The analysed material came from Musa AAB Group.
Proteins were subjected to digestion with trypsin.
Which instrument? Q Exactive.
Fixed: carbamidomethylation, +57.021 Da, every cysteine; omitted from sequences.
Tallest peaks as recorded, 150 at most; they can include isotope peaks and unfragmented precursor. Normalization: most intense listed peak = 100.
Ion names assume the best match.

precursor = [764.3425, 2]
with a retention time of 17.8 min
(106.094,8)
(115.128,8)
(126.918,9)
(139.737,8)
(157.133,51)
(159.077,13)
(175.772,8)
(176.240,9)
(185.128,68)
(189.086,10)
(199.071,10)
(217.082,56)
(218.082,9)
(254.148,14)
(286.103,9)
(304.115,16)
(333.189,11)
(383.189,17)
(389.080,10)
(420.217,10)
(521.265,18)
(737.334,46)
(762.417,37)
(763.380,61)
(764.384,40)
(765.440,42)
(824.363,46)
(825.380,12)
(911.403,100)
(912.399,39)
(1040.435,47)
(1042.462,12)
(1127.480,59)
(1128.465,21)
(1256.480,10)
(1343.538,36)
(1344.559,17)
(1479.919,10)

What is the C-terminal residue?
The residue is arginine (R).

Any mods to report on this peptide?
No, none.

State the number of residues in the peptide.
The peptide has 15 residues.

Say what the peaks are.
y(3) +TGR	333.189
y(4) +S	420.217
y(5) +T	521.265
y(7) +SE	737.334
y(8) +S	824.363
y(9) +S	911.403
y(10) +E	1040.435
y(11) +S	1127.480
y(13) +SE	1343.538
b(2) +LA	185.128
b(3)-18	254.148
b(4)-18	383.189
a(2)	157.133
internal AS	159.077
internal TS	189.086
internal SE-18	199.071
internal SE	217.082
internal SES-18	286.103
internal SES	304.115
y(9) M+1	912.399

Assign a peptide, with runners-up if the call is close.
LASESESSSETSTGR - near certain, 99%

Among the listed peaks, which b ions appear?
b2.

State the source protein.
ADP,ATP carrier protein (A0A804L194, Musa acuminata), residues 650 to 664; it is shared, with other genes numbering 1.